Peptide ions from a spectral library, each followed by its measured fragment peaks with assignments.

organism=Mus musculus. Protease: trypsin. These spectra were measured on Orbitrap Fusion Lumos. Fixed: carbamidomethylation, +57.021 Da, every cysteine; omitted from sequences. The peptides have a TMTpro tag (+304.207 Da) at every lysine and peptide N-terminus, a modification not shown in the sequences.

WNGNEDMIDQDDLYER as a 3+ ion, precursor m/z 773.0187
[110.07]=24
[120.08]=30
[136.08]=24 immonium Y
[158.09]=9 y1-17
[167.08]=7
[169.13]=10
[172.07]=7 internal-NG
[175.12]=62 y1
[181.59]=14
[227.07]=9
[230.17]=33
[232.18]=7
[244.09]=9 internal-NE
[272.13]=11
[304.16]=9 y2
[305.21]=45 intact tag
[323.22]=24
[332.21]=54
[333.21]=100
[362.24]=9
[372.19]=13
[376.25]=7
[388.29]=10
[390.30]=7
[404.28]=8
[418.30]=7
[450.20]=7 y3-17
[451.25]=8
[451.32]=36
[452.26]=11
[463.30]=11 a1
[467.22]=19 y3
[474.15]=8 internal-DQDD
[491.29]=29 b1
[577.37]=8
[578.37]=9
[580.31]=37 y4
[582.36]=10
[605.34]=25 b2
[638.35]=11
[662.36]=17 b3
[681.43]=8
[695.33]=26 y5
[714.35]=6
[766.40]=18
[768.35]=6
[776.40]=19 b4
[810.36]=19 y6
[839.39]=12
[865.47]=16
[901.46]=7
[915.46]=18
[921.40]=11 y7-17
[938.42]=26 y7
[964.54]=14
[1003.44]=18 b6-17
[1020.47]=65 b6
[1053.45]=57 y8
[1139.62]=15
[1151.51]=8 b7
[1166.53]=21 y9
[1385.74]=8
[1388.76]=44
[1391.77]=11
Match probability: 99%

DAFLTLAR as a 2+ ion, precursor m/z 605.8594
[110.07]=6
[120.08]=8 immonium F
[136.08]=6
[158.09]=3 y1-17
[159.09]=2
[175.12]=17 y1
[183.15]=3
[185.09]=2
[197.13]=2
[211.14]=1
[215.14]=2
[229.13]=3 y2-17
[230.17]=8
[232.18]=2
[246.16]=2 y2
[272.17]=3
[305.21]=9 intact tag
[323.22]=6
[342.21]=2 y3-17
[359.24]=2 y3
[388.29]=2
[390.30]=4
[404.28]=4
[415.23]=1
[417.74]=2
[418.30]=13
[420.24]=6 b1
[433.25]=2
[451.32]=17
[460.29]=2 y4
[468.28]=2
[491.28]=5 b2
[517.37]=7
[522.36]=13
[551.35]=1
[564.40]=2
[573.37]=2 y5
[586.39]=3
[610.35]=2 a3
[635.44]=3
[638.35]=12 b3
[679.35]=1
[700.43]=2
[718.44]=7
[725.38]=4
[732.49]=6
[747.45]=2
[751.43]=7 b4
[789.48]=3
[791.48]=31 y7
[808.45]=2
[834.47]=6 b5-18
[838.46]=1
[852.48]=5 b5
[906.50]=2
[981.55]=3
[1009.56]=2
[1011.56]=2
[1033.55]=2
[1037.56]=14
[1054.59]=100
[1069.57]=4
[1081.58]=7
[1210.71]=22 precursor
Match probability: 99%

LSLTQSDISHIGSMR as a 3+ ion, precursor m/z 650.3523
[110.07]=76 immonium H
[120.08]=13
[136.08]=13
[158.09]=9 y1-17
[175.12]=37 y1
[197.10]=8 internal-SH-28
[201.12]=10 internal-SL
[223.16]=14 internal-HI-28
[225.10]=28 internal-SH
[230.11]=14 internal-TQ
[230.17]=43
[232.18]=10
[251.15]=10 internal-HI
[302.10]=8
[304.21]=7
[305.21]=48 intact tag
[323.22]=47
[338.18]=14 internal-ISH
[388.29]=21
[390.30]=20 a1
[394.20]=8 y7^2
[418.30]=68 b1
[433.19]=8 y4-17
[434.26]=10
[449.27]=11
[450.21]=76 y4
[450.32]=21
[451.32]=73
[487.32]=24 b2-18
[505.33]=100 b2
[516.29]=9
[520.34]=8
[522.36]=12
[537.35]=7
[548.34]=27
[563.30]=71 y5
[564.40]=14
[566.35]=8
[590.42]=21 a3
[600.40]=24 b3-18
[605.39]=32
[618.41]=77 b3
[632.38]=7
[633.39]=7
[661.42]=14
[675.43]=12
[700.35]=64 y6
[701.45]=48 b4-18
[719.46]=37 b4
[780.44]=9
[787.39]=83 y7
[790.46]=20
[820.45]=7
[847.52]=9 b5
[900.47]=49 y8
[946.50]=8
[1015.50]=25 y9
[1032.55]=8 b7-17
[1049.58]=42 b7
[1102.53]=44 y10
[1213.56]=10 y11-17
[1230.59]=16 y11
[1331.63]=15 y12
[1531.75]=11 y14
Match probability: 99%

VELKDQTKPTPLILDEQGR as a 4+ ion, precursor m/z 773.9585
[110.07]=16
[120.08]=11
[136.08]=12
[155.08]=7
[158.09]=10 y1-17
[175.12]=26 y1
[211.14]=8
[230.17]=40
[232.18]=17
[248.19]=6
[305.21]=55 intact tag
[322.19]=8
[323.22]=26
[360.20]=17 y3
[376.25]=6
[376.29]=6 a1
[388.29]=28
[390.30]=15
[404.28]=15 b1
[417.29]=6
[418.30]=33
[434.26]=13
[451.32]=39
[489.24]=57 y4
[517.37]=9
[533.32]=16 b2
[547.34]=8
[550.39]=7
[581.36]=7
[604.27]=10 y5
[604.32]=10
[646.41]=8 b3
[675.40]=14
[717.35]=18 y6
[719.35]=7
[728.43]=7
[733.45]=16
[744.40]=8
[755.13]=6 b12^3
[762.39]=8
[815.46]=7
[820.48]=8
[830.44]=15 y7
[835.49]=9
[848.51]=9
[880.42]=21
[943.52]=7 y8
[951.04]=8
[993.50]=18
[1033.61]=9
[1040.57]=52 y9
[1051.47]=7
[1193.74]=15 b5
[1238.67]=100 y11
[1390.29]=6
[1390.77]=60
[1392.66]=15
[1855.14]=16 b8
[2035.23]=8 b10-18
[2053.25]=9 b10
[2772.53]=31
[2931.68]=22
[2935.68]=38
[3092.80]=37 precursor
Match probability: 99%

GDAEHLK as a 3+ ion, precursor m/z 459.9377
[110.07]=100 immonium H
[120.08]=10
[136.08]=11
[141.10]=4
[173.15]=4
[175.12]=6
[194.65]=3
[203.12]=4
[221.10]=4
[222.16]=3
[223.16]=8 internal-HL-28
[226.08]=5
[230.17]=26
[232.18]=4
[243.11]=7
[248.19]=5
[249.10]=4
[251.15]=7 internal-HL
[251.67]=4
[260.14]=5
[304.21]=5
[305.21]=42 intact tag
[310.21]=4
[321.21]=4
[323.23]=14
[332.19]=5
[338.15]=5 internal-AEH
[362.24]=4 b1
[387.29]=4
[388.29]=21
[405.28]=9
[434.26]=12
[450.32]=8
[451.32]=83 y1
[477.26]=38 b2
[507.33]=54
[508.34]=25
[520.31]=6 a3
[521.35]=5
[522.36]=13
[530.33]=3
[546.35]=15
[547.35]=38
[548.30]=28 b3
[548.37]=3
[552.35]=24
[564.40]=37 y2
[567.30]=3
[618.41]=5
[619.41]=16
[632.44]=3
[635.38]=5
[645.40]=13
[649.35]=22 a4
[659.28]=4
[660.44]=4
[677.34]=64 b4
[701.46]=8 y3
[786.41]=7 a5
[814.40]=14 b5
[1056.67]=4
[1064.69]=6
[1220.82]=5
[1222.68]=4
Match probability: 99%